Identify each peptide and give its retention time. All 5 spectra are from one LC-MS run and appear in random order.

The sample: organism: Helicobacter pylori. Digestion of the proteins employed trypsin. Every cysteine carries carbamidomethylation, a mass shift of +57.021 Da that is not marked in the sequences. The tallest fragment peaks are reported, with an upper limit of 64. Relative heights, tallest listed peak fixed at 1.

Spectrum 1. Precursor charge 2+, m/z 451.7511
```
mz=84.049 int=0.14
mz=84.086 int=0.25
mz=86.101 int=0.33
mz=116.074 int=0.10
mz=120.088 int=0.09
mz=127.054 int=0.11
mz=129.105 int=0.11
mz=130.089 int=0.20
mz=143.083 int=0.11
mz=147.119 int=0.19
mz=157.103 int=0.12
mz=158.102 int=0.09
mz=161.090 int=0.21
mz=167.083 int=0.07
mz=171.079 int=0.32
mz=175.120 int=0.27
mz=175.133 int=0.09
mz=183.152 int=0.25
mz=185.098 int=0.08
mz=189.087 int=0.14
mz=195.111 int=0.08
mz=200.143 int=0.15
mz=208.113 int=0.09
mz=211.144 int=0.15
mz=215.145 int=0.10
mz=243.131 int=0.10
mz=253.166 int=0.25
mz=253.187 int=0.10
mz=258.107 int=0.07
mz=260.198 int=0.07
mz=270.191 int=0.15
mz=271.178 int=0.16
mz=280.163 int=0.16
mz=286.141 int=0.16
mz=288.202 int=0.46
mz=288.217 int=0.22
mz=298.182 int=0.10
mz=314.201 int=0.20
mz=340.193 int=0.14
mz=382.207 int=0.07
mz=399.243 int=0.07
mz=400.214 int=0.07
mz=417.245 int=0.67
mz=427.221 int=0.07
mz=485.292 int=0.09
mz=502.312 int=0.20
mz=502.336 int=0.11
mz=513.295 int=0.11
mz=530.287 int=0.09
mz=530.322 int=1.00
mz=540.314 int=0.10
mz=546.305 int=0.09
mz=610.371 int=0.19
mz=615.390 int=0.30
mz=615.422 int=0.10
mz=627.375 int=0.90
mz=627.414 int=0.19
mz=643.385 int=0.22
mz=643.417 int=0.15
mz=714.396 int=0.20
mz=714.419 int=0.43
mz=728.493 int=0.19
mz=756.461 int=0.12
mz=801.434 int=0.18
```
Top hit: TSSPLELR, 99%
Ion assignments: 161.09 -> a2, 171.08 -> b2-H2O, 175.12 -> y1, 189.09 -> b2, 211.14 -> PL internal, 243.13 -> LE internal, 258.11 -> b3-H2O, 270.19 -> y2-H2O, 271.18 -> y2-NH3, 288.20 -> y2, 314.20 -> y5(2+), 399.24 -> y3-H2O, 400.21 -> y3-NH3, 417.25 -> y3, 427.22 -> SPLE internal, 513.30 -> y4-NH3, 530.32 -> y4, 627.38 -> y5, 714.42 -> y6, 801.43 -> y7
RT: 69.3 min

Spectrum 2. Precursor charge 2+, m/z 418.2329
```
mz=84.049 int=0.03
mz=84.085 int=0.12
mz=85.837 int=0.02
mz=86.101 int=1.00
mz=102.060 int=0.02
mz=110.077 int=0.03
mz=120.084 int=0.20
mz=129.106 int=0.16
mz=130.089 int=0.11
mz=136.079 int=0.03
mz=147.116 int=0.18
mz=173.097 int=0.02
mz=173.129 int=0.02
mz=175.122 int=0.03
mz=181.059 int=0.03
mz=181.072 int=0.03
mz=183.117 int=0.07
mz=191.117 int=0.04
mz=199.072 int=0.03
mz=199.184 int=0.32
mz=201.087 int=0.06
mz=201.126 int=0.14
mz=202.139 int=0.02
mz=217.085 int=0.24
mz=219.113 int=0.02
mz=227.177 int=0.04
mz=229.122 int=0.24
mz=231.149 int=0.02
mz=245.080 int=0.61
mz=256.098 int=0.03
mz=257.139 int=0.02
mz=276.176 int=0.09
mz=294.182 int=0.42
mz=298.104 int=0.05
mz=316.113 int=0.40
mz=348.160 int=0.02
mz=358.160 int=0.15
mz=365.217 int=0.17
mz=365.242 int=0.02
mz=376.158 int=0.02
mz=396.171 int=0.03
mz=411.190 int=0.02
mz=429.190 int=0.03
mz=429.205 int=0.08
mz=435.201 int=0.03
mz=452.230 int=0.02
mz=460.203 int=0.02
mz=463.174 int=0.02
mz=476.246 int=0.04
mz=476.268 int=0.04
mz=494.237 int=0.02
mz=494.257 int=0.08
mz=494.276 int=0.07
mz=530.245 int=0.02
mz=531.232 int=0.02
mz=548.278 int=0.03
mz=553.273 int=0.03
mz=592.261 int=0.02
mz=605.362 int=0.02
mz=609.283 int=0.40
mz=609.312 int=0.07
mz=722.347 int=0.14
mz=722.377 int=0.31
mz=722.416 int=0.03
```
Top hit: ILDEAFK, 99%
Ion assignments: 130.09 -> y1-NH3, 147.12 -> y1, 199.18 -> a2, 227.18 -> b2, 294.18 -> y2, 298.10 -> DEA-H2O internal, 316.11 -> DEA internal, 358.16 -> LDE internal, 365.22 -> y3, 476.25 -> y4-H2O, 494.26 -> y4, 592.26 -> y5-NH3, 609.28 -> y5, 722.38 -> y6
RT: 86.4 min

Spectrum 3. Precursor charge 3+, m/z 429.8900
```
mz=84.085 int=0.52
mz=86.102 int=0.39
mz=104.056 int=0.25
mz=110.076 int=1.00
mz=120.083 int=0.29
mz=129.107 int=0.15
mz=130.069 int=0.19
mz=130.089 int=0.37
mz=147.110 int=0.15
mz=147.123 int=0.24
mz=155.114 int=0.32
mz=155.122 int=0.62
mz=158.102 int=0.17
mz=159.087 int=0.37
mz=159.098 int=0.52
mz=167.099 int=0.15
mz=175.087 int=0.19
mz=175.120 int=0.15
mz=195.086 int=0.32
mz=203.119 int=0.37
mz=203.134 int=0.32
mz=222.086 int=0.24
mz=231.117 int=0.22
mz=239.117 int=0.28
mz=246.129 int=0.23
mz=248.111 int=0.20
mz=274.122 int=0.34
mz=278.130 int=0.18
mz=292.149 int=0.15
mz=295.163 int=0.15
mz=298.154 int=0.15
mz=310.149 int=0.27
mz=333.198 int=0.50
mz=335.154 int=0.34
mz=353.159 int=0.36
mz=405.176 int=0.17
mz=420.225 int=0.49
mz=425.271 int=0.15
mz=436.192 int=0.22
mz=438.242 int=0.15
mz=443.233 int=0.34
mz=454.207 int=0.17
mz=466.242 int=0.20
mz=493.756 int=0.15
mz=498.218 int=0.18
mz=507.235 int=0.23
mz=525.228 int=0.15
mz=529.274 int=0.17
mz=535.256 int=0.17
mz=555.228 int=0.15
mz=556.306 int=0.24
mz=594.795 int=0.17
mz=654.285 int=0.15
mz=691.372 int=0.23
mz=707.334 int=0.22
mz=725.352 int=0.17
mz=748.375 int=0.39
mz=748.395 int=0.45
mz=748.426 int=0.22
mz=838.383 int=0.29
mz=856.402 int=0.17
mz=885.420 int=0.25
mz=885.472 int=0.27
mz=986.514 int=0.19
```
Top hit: VMATHGGTISWK, 99%
Ion assignments: 104.06 -> immonium M, 167.10 -> y2(2+), 203.12 -> a2, 231.12 -> b2, 310.15 -> ATH internal, 333.20 -> y2, 353.16 -> THGG internal, 420.23 -> y3, 443.23 -> y8(2+), 493.76 -> y9(2+), 529.27 -> y10(2+), 594.80 -> y11(2+), 691.37 -> y6, 748.40 -> y7, 885.47 -> y8, 986.51 -> y9
RT: 76.2 min

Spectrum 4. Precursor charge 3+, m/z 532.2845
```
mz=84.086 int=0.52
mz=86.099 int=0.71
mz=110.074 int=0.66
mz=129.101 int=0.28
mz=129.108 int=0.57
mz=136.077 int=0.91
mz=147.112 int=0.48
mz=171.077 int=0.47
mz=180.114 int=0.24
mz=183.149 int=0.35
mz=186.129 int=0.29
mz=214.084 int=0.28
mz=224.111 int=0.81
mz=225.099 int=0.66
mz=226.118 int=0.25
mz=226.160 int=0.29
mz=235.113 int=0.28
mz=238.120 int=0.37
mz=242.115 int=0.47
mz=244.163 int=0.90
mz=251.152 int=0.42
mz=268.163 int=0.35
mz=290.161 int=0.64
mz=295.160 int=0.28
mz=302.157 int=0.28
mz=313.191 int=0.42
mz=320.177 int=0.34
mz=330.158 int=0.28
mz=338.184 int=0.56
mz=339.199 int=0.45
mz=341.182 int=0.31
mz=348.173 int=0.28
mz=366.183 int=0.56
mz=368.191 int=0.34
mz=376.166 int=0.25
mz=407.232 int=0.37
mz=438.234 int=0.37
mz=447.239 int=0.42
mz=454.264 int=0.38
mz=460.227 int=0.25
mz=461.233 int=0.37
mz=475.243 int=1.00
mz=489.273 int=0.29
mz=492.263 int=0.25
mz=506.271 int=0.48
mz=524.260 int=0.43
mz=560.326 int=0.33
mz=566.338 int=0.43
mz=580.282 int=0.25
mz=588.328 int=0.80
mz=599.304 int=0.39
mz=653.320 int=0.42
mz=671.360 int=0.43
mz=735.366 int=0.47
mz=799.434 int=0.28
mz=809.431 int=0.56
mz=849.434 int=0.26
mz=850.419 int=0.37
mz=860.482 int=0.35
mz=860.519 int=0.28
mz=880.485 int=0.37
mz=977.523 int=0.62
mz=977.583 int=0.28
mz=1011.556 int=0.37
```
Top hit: HSLHLM(+15.99)PSGVLYPK, 99%
Ion assignments: 86.10 -> immonium L/I, 136.08 -> immonium Y, 147.11 -> y1, 225.10 -> b2, 238.12 -> b4(2+), 242.12 -> PSG internal, 244.16 -> y2, 320.18 -> b3-H2O, 338.18 -> b3, 341.18 -> PSGV internal, 368.19 -> b6(2+), 407.23 -> y3, 454.26 -> PSGVL internal, 460.23 -> b8(2+), 475.24 -> b4, 588.33 -> b5, 671.36 -> b6-CH4SO, 735.37 -> b6, 860.48 -> y8
RT: 101.6 min

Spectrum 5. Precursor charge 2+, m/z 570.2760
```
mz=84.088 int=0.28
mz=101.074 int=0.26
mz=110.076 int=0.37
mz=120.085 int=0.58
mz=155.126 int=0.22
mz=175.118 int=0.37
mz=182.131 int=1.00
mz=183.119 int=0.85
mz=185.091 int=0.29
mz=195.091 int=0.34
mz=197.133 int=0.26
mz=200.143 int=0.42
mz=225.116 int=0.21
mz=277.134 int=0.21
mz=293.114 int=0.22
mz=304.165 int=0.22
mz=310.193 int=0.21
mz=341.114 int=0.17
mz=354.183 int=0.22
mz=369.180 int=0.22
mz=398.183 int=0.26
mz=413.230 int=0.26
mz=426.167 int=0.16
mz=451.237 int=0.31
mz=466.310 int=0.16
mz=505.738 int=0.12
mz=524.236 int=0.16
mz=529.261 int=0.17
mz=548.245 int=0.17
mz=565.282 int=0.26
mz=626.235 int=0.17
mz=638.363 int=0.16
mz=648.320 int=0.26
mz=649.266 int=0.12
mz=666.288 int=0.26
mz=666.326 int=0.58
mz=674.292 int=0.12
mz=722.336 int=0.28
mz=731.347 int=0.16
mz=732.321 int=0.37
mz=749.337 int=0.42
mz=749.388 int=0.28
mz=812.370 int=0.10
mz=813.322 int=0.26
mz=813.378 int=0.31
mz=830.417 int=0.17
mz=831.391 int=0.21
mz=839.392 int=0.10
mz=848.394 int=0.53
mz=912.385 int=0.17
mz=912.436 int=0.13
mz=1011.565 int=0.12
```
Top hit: QVVM(+15.99)TNFER, 99%
Ion assignments: 101.07 -> a1, 175.12 -> y1, 200.14 -> a2, 304.17 -> y2, 398.18 -> y6-H2O(2+), 451.24 -> y3, 548.25 -> y4-NH3, 565.28 -> y4, 648.32 -> y5-H2O, 666.33 -> y5, 813.38 -> y6, 912.44 -> y7
RT: 49.7 min